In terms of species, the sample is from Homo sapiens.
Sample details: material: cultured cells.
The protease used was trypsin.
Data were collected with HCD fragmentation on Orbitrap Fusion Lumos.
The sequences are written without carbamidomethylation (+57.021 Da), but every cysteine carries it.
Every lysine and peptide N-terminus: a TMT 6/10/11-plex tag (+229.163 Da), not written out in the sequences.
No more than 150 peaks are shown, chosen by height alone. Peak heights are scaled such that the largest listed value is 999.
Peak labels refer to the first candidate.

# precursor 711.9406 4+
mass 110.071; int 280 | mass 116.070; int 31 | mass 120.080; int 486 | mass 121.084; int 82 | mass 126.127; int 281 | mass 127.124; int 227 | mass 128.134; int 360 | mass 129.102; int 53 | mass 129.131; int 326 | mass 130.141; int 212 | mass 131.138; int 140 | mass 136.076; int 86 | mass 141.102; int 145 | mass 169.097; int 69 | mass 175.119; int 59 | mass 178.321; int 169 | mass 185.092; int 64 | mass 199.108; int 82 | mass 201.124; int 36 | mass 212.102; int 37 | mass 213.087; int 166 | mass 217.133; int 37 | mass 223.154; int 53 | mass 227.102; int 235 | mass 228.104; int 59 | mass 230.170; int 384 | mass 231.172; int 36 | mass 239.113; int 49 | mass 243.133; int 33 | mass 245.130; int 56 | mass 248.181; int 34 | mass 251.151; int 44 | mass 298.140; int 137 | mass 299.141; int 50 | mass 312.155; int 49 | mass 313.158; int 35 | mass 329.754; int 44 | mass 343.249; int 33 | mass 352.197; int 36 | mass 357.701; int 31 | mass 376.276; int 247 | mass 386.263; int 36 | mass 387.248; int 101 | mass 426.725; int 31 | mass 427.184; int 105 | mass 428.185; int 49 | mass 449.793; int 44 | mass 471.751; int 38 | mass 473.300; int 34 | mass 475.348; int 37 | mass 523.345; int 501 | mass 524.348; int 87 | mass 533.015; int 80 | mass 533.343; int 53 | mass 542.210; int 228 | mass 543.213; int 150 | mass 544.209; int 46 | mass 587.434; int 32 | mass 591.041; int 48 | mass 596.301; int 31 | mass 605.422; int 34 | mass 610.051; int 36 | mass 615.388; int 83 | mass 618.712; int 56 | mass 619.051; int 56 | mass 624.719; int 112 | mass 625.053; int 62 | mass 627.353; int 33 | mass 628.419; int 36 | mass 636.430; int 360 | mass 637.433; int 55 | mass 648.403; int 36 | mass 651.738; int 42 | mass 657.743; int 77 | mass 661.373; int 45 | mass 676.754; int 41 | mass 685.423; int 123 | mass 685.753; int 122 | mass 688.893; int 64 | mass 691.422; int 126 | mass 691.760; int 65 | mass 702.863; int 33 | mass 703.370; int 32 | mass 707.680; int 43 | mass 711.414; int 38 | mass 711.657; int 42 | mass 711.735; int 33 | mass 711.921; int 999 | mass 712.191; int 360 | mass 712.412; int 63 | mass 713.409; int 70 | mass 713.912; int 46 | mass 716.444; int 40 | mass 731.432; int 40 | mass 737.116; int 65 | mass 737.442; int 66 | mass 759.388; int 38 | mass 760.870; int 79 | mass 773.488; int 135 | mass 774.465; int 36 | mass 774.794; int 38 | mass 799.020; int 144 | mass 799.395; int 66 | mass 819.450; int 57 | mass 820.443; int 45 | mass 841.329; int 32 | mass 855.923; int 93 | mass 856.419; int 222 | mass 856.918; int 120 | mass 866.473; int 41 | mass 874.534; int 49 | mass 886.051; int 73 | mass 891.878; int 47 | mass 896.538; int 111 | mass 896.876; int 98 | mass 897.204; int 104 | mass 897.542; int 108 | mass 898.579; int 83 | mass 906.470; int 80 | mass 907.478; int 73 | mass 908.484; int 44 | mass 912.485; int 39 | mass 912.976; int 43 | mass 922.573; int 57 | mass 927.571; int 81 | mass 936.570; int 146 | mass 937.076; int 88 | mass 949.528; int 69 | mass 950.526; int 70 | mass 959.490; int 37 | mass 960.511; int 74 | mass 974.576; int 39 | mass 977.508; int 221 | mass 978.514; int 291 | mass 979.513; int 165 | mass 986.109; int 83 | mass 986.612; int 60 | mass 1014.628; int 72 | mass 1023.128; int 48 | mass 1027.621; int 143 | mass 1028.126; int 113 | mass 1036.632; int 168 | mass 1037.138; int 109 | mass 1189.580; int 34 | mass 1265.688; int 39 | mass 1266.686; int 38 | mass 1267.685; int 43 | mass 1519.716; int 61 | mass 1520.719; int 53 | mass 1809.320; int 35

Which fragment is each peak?
imm. H 110.071 | imm. F 120.080 | imm. F isotope 121.084 | reporter 126.127 | reporter 127.124 | reporter 128.134 | reporter 129.131 | reporter 130.141 | reporter 131.138 | internal-PD-CO 185.092 | internal-TV 201.124 | internal-PD 213.087 | internal-HL-CO 223.154 | tag ion 230.170 | tag ion isotope 231.172 | internal-TH 239.113 | internal-HL 251.151 | internal-VPD 312.155 | internal-THL 352.197 | y1+ 376.276 | y4++ 387.248 | b4++ 449.793 | y2+ 523.345 | y2+ isotope 524.348 | b8+++ 533.015 | b1+ 587.434 | b10+++ 591.041 | b11+++ 624.719 | b11+++ isotope 625.053 | b5++ 628.419 | y3+ 636.430 | y3+ isotope 637.433 | b12+++ 657.743 | b13+++ 691.422 | b13+++ isotope 691.760 | parent-NH3++++ 707.680 | b14+++ 737.116 | y4+ 773.488 | b8++ 799.020 | y5+ 874.534 | b10++ 886.051 | b4+ 898.579 | b11-H2O++ 927.571 | b11++ 936.570 | b11++ isotope 937.076 | b12++ 986.109 | b12++ isotope 986.612 | b13-H2O++ 1027.621 | b13-H2O++ isotope 1028.126 | b13++ 1036.632 | b13++ isotope 1037.138

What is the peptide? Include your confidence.
KVPDKLLDSSTVTHLFK - very high, 99%

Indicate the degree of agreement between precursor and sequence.
The theoretical m/z is 711.9397, which gives an error of +1.3 ppm.